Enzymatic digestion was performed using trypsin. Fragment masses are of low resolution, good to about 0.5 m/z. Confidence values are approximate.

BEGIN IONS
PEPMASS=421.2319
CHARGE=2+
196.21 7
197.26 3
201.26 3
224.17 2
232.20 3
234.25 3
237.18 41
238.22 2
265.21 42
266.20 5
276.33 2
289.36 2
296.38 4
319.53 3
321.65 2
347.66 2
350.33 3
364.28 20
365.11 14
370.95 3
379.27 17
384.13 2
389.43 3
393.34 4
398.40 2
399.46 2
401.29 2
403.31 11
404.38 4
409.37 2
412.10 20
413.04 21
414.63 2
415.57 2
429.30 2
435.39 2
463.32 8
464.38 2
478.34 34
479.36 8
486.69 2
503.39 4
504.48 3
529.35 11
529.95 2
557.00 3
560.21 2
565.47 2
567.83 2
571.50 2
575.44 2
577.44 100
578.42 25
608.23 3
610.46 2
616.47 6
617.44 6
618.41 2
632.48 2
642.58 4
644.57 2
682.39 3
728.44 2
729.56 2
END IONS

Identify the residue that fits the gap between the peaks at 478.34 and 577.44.
That is a gap of 99.10, so it matches valine (V) (residue mass 99.07).

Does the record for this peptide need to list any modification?
No modifications to list.

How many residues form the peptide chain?
Length: 7 residues.

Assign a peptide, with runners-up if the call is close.
TYVVFGR - 98%

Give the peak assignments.
232.20,y2+
237.18,a2+
265.21,b2+
364.28,b3+
379.27,y3+
412.10,precursor-H2O++
463.32,b4+
464.38,b4+ 13C
478.34,y4+
479.36,y4+ 13C
577.44,y5+
578.42,y5+ 13C

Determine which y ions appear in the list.
y2, y3, y4 and y5.